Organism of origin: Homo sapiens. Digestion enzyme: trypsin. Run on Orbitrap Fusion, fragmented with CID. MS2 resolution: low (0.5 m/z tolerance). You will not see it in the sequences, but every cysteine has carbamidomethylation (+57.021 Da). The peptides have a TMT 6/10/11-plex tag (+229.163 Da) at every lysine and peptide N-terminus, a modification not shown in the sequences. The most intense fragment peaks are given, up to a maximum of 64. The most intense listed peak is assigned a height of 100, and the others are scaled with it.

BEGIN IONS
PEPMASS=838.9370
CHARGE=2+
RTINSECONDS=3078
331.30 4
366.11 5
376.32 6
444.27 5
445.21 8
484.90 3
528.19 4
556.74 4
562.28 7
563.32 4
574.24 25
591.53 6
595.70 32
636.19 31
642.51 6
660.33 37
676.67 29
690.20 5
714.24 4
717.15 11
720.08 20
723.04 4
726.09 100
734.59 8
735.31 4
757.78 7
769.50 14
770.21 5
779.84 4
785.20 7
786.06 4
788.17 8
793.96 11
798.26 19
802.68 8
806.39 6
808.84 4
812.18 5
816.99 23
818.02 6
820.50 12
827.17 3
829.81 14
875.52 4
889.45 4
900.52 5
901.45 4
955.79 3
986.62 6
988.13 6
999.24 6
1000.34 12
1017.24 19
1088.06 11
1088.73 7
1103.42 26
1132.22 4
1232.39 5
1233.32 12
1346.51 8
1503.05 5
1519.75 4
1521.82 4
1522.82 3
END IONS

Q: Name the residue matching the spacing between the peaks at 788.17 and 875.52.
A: Observed 87.35, residue mass 87.03, matched to serine (S).

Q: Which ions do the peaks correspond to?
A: 444.27 b2, 445.21 y4, 574.24 y5, 660.33 b4, 770.21 b5-H2O, 785.20 y7-NH3, 786.06 y7-NH3 iso1, 788.17 b5, 829.81 prec-H2O++, 875.52 b6, 889.45 y8, 999.24 y9-H2O, 1000.34 y9-NH3, 1017.24 y9, 1103.42 b8, 1232.39 b9, 1233.32 y11, 1346.51 y12

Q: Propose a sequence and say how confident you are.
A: TITDQSLDEAQAR 99%

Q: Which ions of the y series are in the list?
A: y4, y5, y8, y9, y11 and y12.

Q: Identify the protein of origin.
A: Pre-B-cell leukemia transcription factor 1 (PBX1, P40424), residues 52 to 64.

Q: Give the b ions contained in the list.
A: b2, b4, b5, b6, b8 and b9.

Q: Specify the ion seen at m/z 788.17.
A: m/z 788.17 is due to b5, that is, the first 5 residues (TITDQ), charge 1+.